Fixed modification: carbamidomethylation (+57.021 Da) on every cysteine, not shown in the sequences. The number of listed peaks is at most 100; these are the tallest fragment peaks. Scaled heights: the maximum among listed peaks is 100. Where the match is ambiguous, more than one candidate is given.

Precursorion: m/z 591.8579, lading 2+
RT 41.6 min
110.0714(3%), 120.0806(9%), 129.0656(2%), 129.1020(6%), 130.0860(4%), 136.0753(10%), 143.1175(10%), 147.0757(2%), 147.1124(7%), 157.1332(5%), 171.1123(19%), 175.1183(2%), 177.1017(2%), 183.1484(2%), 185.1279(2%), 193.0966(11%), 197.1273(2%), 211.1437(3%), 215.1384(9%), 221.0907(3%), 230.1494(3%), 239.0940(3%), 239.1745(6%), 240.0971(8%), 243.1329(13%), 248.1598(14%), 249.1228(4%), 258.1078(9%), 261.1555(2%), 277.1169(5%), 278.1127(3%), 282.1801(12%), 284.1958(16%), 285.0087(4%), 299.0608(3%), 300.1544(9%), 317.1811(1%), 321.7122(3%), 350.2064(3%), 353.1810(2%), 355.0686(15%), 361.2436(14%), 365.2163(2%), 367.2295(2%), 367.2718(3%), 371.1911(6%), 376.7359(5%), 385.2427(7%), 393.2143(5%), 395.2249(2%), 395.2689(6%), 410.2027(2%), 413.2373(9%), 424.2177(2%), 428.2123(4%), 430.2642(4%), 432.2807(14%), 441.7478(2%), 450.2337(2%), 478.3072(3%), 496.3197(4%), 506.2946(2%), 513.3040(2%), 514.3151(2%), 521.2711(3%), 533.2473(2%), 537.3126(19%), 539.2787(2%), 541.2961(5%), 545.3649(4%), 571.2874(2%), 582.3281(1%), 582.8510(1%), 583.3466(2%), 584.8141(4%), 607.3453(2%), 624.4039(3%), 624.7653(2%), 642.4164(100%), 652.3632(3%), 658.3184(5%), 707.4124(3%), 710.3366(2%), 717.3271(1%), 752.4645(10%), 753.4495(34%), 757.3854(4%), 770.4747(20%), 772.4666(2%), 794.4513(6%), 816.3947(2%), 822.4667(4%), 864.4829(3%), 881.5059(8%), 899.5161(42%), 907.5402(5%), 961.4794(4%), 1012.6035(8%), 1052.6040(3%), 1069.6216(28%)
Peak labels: [(129.10, "y1-H2O"), (130.09, "y1-NH3"), (143.12, "a2"), (147.11, "y1"), (157.13, "internal-LA-CO"), (171.11, "b2"), (183.15, "internal-PL-CO"), (185.13, "internal-LA"), (197.13, "internal-LT-H2O"), (211.14, "internal-PL"), (215.14, "internal-LT"), (230.15, "y2-H2O"), (240.10, "internal-EQ-H2O"), (243.13, "internal-LE"), (248.16, "y2"), (258.11, "internal-EQ"), (282.18, "internal-PLA"), (284.20, "b3"), (300.15, "internal-GLE"), (321.71, "y6^2"), (353.18, "internal-LEQ-H2O"), (361.24, "y3"), (371.19, "internal-LEQ"), (376.74, "y7-H2O^2"), (385.24, "a4"), (395.22, "b4-H2O"), (413.24, "b4"), (428.21, "internal-GLEQ"), (432.28, "y4"), (441.75, "y8-NH3^2"), (513.30, "a5"), (541.30, "b5"), (545.36, "y5"), (582.85, "precursor-H2O^2"), (583.35, "precursor-NH3^2"), (624.40, "y6-H2O"), (642.42, "y6"), (752.46, "y7-H2O"), (753.45, "y7-NH3"), (770.47, "y7"), (822.47, "b8"), (881.51, "y8-H2O"), (899.52, "y8"), (1012.60, "y9"), (1052.60, "y10-NH3"), (1069.62, "y10")]
Proposed peptide: LGLEQPLALTK (99%)
Chemical formula: C54H95N13O16 | Precursor mass error: -0.6 ppm | Observed mass: 1181.701 Da | Order not fixed by the main ion series: none

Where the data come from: Taxon: Homo sapiens. Peptides were fragmented with HCD.